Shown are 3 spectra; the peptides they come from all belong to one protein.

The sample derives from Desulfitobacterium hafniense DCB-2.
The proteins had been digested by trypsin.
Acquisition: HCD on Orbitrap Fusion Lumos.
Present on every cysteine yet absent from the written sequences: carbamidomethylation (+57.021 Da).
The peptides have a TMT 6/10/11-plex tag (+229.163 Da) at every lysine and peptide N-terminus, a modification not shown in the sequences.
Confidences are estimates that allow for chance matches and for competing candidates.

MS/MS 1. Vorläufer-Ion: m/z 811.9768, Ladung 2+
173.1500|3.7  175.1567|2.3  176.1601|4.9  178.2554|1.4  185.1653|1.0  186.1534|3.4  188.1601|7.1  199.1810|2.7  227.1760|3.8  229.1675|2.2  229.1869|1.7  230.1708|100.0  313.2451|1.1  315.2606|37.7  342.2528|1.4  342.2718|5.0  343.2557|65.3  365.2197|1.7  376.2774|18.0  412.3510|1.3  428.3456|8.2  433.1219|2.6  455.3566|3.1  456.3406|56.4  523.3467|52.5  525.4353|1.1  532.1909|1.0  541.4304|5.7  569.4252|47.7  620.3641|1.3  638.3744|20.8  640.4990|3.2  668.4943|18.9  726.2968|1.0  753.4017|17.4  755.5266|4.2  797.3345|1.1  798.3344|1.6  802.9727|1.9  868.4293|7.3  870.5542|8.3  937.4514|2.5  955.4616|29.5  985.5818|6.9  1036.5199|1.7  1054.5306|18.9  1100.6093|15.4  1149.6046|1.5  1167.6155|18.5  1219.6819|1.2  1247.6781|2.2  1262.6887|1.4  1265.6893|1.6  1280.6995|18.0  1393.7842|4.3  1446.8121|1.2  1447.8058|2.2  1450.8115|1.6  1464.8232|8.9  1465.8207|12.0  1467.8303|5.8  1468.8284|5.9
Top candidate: IILVSDDDFK
Conf.: 99%
Fragment ions: 376.2774 (y(1)), 523.3467 (y(2)), 638.3744 (y(3)), 753.4017 (y(4)), 868.4293 (y(5)), 955.4616 (y(6)), 1054.5306 (y(7)), 1167.6155 (y(8)), 1280.6995 (y(9)), 343.2557 (b(1)), 456.3406 (b(2)), 569.4252 (b(3)), 668.4943 (b(4)), 755.5266 (b(5)), 870.5542 (b(6)), 985.5818 (b(7)), 1100.6093 (b(8)), 1247.6781 (b(9)), 620.3641 (y(3)-H2O), 937.4514 (y(6)-H2O), 1036.5199 (y(7)-H2O), 1149.6046 (y(8)-H2O), 1262.6887 (y(9)-H2O), 315.2606 (a(1)), 428.3456 (a(2)), 541.4304 (a(3)), 640.4990 (a(4)), 1219.6819 (a(9)), 802.9727 (p-H2O++), 199.1810 (internal IL-CO), 227.1760 (internal IL), 433.1219 (internal SDDD), 230.1708 (intact tag)

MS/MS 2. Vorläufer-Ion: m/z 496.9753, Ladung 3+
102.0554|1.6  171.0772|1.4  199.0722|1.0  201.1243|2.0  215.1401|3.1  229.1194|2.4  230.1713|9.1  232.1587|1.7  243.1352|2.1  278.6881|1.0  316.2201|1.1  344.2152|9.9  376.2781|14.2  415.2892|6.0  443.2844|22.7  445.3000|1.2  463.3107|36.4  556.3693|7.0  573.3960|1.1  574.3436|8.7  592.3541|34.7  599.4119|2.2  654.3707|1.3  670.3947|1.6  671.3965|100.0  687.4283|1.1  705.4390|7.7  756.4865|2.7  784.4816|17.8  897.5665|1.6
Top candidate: NVIDILESK
Conf.: 99%
Fragment ions: 376.2781 (y(1)), 463.3107 (y(2)), 232.1587 (y(2)++), 592.3541 (y(3)), 705.4390 (y(4)), 344.2152 (b(1)), 443.2844 (b(2)), 556.3693 (b(3)), 671.3965 (b(4)), 784.4816 (b(5)), 897.5665 (b(6)), 445.3000 (y(2)-H2O), 574.3436 (y(3)-H2O), 687.4283 (y(4)-H2O), 654.3707 (b(4)-NH3), 316.2201 (a(1)), 415.2892 (a(2)), 756.4865 (a(5)), 201.1243 (internal ID-CO), 215.1401 (internal LE-CO), 229.1194 (internal ID), 243.1352 (internal LE), 102.0554 (E immonium), 230.1713 (intact tag)

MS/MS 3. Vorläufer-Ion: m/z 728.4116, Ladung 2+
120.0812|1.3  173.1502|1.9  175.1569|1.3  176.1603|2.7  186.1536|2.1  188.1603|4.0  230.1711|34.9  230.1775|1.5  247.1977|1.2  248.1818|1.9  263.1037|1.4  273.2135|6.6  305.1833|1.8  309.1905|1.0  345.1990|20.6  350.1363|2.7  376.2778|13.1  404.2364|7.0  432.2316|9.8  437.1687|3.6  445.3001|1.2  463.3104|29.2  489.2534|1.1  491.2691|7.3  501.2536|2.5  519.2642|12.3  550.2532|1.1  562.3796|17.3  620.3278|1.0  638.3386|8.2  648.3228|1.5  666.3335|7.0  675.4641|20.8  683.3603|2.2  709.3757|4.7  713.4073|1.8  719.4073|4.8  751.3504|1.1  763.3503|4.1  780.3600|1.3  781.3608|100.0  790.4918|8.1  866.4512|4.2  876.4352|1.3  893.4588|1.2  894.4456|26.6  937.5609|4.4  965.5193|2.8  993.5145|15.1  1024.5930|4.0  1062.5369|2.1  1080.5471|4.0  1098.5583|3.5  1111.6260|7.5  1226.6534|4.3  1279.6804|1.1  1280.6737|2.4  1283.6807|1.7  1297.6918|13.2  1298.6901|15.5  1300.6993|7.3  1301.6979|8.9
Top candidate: DSSFDIVSK
Conf.: 99%
Fragment ions: 376.2778 (y(1)), 463.3104 (y(2)), 562.3796 (y(3)), 675.4641 (y(4)), 790.4918 (y(5)), 937.5609 (y(6)), 1024.5930 (y(7)), 1111.6260 (y(8)), 345.1990 (b(1)), 432.2316 (b(2)), 519.2642 (b(3)), 666.3335 (b(4)), 781.3608 (b(5)), 894.4456 (b(6)), 993.5145 (b(7)), 1080.5471 (b(8)), 445.3001 (y(2)-H2O), 501.2536 (b(3)-H2O), 648.3228 (b(4)-H2O), 763.3503 (b(5)-H2O), 876.4352 (b(6)-H2O), 1062.5369 (b(8)-H2O), 404.2364 (a(2)), 491.2691 (a(3)), 638.3386 (a(4)), 866.4512 (a(6)), 965.5193 (a(7)), 719.4073 (p-H2O++), 263.1037 (internal FD), 350.1363 (internal SFD), 437.1687 (internal SSFD), 120.0812 (F immonium), 230.1711 (intact tag)

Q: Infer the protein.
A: Nucleotide-binding protein Dhaf_3127 (Dhaf_3127, B8G089).

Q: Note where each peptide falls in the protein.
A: DSSFDIVSK (4-12), IILVSDDDFK (49-58), NVIDILESK (61-69).

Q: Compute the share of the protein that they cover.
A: The peptides include 28 of the 163 residues of the protein (17%).